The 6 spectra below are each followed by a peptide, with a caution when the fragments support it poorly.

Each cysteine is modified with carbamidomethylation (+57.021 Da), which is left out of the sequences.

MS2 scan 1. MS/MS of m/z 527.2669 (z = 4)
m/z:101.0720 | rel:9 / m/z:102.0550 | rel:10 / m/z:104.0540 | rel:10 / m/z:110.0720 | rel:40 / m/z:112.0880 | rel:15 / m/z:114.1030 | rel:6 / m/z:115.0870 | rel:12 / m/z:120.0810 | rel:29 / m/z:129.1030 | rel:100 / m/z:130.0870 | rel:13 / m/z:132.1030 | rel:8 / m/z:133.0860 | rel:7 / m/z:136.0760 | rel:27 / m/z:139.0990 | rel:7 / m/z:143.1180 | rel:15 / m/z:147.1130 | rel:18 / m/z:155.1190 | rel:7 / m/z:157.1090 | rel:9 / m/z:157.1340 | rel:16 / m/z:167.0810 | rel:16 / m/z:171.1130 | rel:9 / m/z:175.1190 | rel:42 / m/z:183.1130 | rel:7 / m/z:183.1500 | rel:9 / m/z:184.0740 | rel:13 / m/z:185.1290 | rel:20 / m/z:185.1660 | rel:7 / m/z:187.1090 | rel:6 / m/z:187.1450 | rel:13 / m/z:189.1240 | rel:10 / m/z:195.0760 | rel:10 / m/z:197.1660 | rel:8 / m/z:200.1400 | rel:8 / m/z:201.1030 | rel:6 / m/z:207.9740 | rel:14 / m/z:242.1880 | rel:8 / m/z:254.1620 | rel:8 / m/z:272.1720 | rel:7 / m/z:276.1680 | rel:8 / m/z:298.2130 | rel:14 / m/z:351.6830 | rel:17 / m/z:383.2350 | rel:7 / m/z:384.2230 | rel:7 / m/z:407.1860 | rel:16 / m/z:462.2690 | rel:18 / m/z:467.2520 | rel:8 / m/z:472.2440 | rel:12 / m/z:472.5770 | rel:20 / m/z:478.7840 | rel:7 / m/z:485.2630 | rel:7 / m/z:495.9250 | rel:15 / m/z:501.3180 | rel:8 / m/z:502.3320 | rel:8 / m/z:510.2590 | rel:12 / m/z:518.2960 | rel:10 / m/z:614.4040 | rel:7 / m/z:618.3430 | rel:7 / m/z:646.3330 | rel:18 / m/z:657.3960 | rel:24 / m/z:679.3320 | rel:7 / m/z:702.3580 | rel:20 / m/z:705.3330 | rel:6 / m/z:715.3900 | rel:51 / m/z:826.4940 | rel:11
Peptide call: S[Phospho]FTRLDPPSTPPDITRPK via the M+1 peak [0.35]; alternatively SFT[Phospho]RLDPPSTPPDITRPK via the M+1 peak [0.20]
Observed mass: 2105.038 Da (M+1 peak)
Peak assignments for the leading candidate: 129.1030 [y1-H2O], 120.0810 [imm(F)], 702.3580 [b6-H3PO4], 462.2690 [y8++], 147.1130 [y1], 351.6830 [b6-H3PO4++], 112.0880 [imm(R-NH3)], 130.0870 [y1-NH3], 826.4940 [y7], 276.1680 [y7+++], 501.3180 [y4], 383.2350 [y3-NH3], 614.4040 [y5]

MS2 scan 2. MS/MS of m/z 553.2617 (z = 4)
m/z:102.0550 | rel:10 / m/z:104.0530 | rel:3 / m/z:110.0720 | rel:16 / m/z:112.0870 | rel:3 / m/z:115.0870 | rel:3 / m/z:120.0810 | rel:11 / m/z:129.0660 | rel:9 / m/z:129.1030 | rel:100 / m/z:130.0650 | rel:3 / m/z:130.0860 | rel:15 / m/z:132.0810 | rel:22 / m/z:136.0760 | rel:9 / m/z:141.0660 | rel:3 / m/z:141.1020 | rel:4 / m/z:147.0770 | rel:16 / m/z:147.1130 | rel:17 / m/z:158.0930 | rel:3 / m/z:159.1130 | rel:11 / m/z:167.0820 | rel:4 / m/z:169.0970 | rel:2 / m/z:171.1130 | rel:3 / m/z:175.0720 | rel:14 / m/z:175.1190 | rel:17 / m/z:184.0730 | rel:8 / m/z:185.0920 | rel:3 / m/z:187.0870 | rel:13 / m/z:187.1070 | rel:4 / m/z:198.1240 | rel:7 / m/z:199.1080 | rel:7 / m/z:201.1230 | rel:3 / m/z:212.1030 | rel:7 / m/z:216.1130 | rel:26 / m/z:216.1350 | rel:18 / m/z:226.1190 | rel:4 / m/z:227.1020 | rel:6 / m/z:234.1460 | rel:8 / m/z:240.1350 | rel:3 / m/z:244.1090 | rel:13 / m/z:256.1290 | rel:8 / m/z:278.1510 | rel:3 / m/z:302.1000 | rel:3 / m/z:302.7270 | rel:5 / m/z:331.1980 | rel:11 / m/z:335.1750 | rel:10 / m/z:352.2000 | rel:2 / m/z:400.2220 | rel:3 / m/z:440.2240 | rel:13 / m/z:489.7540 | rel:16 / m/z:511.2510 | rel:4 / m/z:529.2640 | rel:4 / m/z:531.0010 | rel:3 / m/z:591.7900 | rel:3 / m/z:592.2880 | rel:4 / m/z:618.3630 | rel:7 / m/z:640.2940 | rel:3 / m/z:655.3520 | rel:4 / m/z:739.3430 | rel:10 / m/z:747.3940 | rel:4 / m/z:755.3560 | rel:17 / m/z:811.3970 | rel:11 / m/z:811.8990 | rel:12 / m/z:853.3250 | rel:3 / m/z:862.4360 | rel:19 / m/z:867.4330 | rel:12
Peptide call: SSVSKPARDPSDKPEES[Phospho]PSK via the M+2 peak [0.90]
Molecular formula: C88H147N26O38P | Monoisotopic mass: 2207.0107 Da | Cleavages seen: 6 of 19 | Protein: GTP cyclohydrolase 1 (gch-1, P51599) | Organism: Neurospora crassa | Observed mass: 2209.018 Da (M+2 peak)
Peak assignments: 129.1030 [y1-H2O], 216.1350 [y2-H2O], 755.3560 [y7-H3PO4], 147.1130 [y1], 147.0770 [a2], 130.0860 [y1-NH3], 175.0720 [b2], 440.2240 [int PARD], 811.8990 [y15-H3PO4++ isotope], 331.1980 [y3], 811.3970 [y15-H3PO4++], 102.0550 [imm(E)], 234.1460 [y2], 256.1290 [b3-H2O], 529.2640 [y5-H3PO4], 592.2880 [y11-H3PO4++ isotope], 591.7900 [y11-H3PO4++], 112.0870 [imm(R-NH3)], 853.3250 [y7], 400.2220 [y4-H3PO4], 531.0010 [y19++++]

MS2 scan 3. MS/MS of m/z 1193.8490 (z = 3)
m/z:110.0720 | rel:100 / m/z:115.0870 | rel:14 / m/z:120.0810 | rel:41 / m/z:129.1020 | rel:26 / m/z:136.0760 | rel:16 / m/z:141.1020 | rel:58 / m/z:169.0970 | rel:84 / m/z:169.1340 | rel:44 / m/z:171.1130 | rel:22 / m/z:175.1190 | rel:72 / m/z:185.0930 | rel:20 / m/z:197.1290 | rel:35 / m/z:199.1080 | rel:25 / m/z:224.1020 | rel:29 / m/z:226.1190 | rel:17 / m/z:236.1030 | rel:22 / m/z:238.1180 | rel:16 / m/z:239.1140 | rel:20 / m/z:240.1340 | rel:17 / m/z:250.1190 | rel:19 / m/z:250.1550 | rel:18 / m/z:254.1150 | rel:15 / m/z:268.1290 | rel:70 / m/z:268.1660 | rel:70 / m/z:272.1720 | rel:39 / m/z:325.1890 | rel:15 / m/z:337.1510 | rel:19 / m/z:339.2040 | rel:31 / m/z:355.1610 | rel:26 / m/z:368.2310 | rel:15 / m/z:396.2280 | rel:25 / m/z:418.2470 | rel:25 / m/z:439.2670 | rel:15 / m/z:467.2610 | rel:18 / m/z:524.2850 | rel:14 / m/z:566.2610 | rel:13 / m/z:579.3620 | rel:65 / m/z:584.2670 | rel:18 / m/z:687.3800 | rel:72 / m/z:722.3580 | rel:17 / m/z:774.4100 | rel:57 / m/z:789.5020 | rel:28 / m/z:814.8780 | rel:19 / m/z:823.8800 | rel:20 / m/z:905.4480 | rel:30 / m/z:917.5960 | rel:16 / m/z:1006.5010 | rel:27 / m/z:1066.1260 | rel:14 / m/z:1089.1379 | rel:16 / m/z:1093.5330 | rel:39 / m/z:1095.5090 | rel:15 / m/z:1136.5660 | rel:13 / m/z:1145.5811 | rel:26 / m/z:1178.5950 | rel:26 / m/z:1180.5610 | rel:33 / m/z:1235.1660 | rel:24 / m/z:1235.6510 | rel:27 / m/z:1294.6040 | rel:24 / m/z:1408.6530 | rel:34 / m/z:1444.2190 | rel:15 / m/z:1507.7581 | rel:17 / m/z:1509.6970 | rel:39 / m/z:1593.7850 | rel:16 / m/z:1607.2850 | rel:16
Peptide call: TPSS[Phospho]PSLNHDFFSDMSTHTNNSSTMSPTAGSVR via the M+2 peak [0.40]; alternatively TPS[Phospho]SPSLNHDFFSDMSTHTNNSSTMSPTAGSVR via the M+2 peak [0.25]; alternatively TPSSPS[Phospho]LNHDFFSDMSTHTNNSSTMSPTAGSVR via the M+2 peak [0.10]; alternatively T[Phospho]PSSPSLNHDFFSDMSTHTNNSSTMSPTAGSVR via the M+2 peak [0.05]
Observed mass: 3578.525 Da (M+2 peak)
Peak assignments for the leading candidate: 110.0720 [imm(H)], 175.1190 [y1], 687.3800 [y7], 268.1290 [b3-H2O], 774.4100 [y8], 120.0810 [imm(F)], 1509.6970 [y15], 1093.5330 [y11], 1408.6530 [y14], 1180.5610 [y12], 905.4480 [y9], 1006.5010 [y10], 355.1610 [b4-H3PO4], 418.2470 [y4], 199.1080 [b2], 1294.6040 [y13], 171.1130 [a2], 239.1140 [int TH], 185.0930 [int PS], 823.8800 [y16++], 814.8780 [y16-H2O++]

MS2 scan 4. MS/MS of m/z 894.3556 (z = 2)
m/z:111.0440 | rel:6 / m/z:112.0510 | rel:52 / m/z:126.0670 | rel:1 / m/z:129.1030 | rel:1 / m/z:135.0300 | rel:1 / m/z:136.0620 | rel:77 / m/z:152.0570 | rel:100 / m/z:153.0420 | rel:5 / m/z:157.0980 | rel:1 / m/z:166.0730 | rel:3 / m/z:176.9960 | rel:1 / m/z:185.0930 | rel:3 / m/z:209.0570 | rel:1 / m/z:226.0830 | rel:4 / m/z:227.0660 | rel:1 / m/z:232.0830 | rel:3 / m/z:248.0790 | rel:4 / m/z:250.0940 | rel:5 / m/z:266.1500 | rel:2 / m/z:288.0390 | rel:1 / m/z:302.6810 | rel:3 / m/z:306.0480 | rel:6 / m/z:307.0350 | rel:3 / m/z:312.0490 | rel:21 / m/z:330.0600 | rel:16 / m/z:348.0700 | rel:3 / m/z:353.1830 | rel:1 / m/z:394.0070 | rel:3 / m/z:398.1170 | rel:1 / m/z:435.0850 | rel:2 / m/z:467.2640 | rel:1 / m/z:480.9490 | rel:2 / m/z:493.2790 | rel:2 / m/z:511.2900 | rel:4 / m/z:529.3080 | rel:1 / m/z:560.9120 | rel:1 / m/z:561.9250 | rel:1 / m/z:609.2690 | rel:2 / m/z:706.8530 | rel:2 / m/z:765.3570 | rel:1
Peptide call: S[Phospho]PVSSSGGHNTSPPTS[Phospho]K via the M+1 peak [0.20]; alternatively S[Phospho]PVSSSGGHNTSPPT[Phospho]SK via the M+1 peak [0.10]; alternatively S[Phospho]PVSSSGGHNTS[Phospho]PPTSK via the M+1 peak [0.10]
Observed mass: 1786.697 Da (M+1 peak)
Peak assignments for the leading candidate: 511.2900 [y5-H3PO4], 609.2690 [y5], 266.1500 [b3-H3PO4], 129.1030 [y1-H2O], 353.1830 [b4-H3PO4]

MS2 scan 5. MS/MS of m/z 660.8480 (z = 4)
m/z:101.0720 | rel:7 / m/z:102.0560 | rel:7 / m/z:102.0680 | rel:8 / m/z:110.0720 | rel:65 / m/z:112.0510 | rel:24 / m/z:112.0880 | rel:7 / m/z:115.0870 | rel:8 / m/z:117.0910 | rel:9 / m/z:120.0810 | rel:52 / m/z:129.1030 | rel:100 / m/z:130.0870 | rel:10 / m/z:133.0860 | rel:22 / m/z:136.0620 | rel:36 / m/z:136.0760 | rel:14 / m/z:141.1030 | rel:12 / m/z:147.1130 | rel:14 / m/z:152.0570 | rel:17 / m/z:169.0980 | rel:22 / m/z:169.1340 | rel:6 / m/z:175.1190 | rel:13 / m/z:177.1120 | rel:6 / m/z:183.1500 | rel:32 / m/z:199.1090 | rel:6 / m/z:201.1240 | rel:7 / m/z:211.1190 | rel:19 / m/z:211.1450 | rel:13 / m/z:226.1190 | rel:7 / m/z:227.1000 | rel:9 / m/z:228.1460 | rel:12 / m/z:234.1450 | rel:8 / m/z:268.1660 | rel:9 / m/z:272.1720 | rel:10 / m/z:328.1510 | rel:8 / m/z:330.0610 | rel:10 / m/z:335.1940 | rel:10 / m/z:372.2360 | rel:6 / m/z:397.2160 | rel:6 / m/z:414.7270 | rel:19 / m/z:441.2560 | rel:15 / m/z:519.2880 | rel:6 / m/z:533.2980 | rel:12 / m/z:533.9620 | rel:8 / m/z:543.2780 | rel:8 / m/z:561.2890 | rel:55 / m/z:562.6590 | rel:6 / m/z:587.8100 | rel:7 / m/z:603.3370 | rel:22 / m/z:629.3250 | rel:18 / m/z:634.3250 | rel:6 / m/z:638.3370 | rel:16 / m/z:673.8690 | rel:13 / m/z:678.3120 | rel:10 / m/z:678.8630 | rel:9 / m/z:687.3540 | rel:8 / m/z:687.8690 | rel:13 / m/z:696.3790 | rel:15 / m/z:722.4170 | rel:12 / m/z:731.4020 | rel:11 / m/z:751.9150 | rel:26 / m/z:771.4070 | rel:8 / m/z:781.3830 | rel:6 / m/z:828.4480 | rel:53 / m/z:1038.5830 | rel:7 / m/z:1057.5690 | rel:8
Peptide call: ARPS[Phospho]RTHLGSETVKPLPAVPETSK via the M+2 peak [0.40]; alternatively ARPSRT[Phospho]HLGSETVKPLPAVPETSK via the M+2 peak [0.35]; alternatively ARPSRTHLGS[Phospho]ETVKPLPAVPETSK via the M+2 peak [0.15]
Protein: Sad1/UNC domain-containing protein (NCU00119, Q7RYL0) | Organism: Neurospora crassa | Observed mass: 2639.363 Da (M+2 peak)
Peak assignments for the leading candidate: 129.1030 [y1-H2O], 110.0720 [imm(H)], 561.2890 [y5], 828.4480 [y8], 751.9150 [b14-H3PO4++], 414.7270 [y8++], 211.1190 [b2-NH3], 638.3370 [b12-H3PO4++], 147.1130 [y1], 687.8690 [b13-H3PO4++], 228.1460 [b2], 731.4020 [y7], 335.1940 [y3], 678.3120 [b12-H2O++], 130.0870 [y1-NH3], 268.1660 [int PAV], 543.2780 [y5-H2O], 234.1450 [y2], 328.1510 [int PET], 112.0880 [imm(R-NH3)], 102.0560 [imm(E)], 1038.5830 [y10], 587.8100 [b11-H3PO4++]

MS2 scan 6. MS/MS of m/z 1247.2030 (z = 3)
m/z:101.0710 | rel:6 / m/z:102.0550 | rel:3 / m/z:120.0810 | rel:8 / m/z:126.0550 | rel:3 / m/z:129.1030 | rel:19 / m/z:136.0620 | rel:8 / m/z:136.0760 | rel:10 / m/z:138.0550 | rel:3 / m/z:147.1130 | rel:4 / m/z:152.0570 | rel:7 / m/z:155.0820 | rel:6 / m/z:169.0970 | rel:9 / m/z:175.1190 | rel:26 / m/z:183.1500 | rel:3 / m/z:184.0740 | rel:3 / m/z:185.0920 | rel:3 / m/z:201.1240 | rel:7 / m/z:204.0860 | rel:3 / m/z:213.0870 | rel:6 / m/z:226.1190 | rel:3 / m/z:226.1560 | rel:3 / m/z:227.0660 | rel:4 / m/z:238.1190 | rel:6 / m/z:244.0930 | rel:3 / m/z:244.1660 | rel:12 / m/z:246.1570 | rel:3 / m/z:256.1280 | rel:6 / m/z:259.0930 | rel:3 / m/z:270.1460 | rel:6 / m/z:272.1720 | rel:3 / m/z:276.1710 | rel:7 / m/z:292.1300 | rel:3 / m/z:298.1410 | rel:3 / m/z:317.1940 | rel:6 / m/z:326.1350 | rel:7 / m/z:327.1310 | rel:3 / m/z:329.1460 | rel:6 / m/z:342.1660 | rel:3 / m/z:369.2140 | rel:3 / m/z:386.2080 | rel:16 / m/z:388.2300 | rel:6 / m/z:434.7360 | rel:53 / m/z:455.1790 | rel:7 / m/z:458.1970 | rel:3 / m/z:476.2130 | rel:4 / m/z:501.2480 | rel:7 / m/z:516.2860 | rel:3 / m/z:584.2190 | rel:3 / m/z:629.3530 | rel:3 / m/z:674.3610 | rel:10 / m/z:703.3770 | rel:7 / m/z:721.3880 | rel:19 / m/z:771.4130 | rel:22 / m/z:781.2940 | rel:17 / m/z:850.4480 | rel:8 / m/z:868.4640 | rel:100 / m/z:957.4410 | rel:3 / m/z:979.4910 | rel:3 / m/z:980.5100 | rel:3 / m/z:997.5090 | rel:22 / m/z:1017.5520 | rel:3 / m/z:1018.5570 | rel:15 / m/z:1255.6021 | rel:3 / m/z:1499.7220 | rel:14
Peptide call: ASSTFKVPDVSDSDMEYQDEDS[Phospho]NIEPPGTQAAAR via the M+2 peak [0.50]; alternatively ASSTFKVPDVS[Phospho]DSDMEYQDEDSNIEPPGTQAAAR via the M+2 peak [0.20]; alternatively ASSTFKVPDVSDS[Phospho]DMEYQDEDSNIEPPGTQAAAR via the M+2 peak [0.15]
Protein: FHA domain-containing protein (NCU04255, Q7S7S9) | Organism: Neurospora crassa | Observed mass: 3738.587 Da (M+2 peak)
Peak assignments for the leading candidate: 868.4640 [y9], 434.7360 [y9++], 175.1190 [y1], 997.5090 [y10], 771.4130 [y8], 721.3880 [b7], 386.2080 [y8++], 136.0760 [imm(Y)], 674.3610 [y7], 850.4480 [y9-H2O], 120.0810 [imm(F)], 276.1710 [int FK], 703.3770 [b7-H2O], 317.1940 [y3], 155.0820 [int PG], 238.1190 [int PGT-H2O], 256.1280 [int PGT], 213.0870 [int PD], 388.2300 [y4], 101.0710 [imm(Q)], 329.1460 [b4-H2O], 476.2130 [b5-H2O], 246.1570 [y2], 244.0930 [int QD], 292.1300 [int YQ], 185.0920 [int PD-CO], 516.2860 [y5], 979.4910 [y10-H2O], 102.0550 [imm(E)]

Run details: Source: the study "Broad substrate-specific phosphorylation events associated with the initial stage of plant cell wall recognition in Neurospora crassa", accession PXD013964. The analysed material came from Neurospora crassa. Enzymatic digestion was performed using trypsin. Instrument of acquisition: Q Exactive.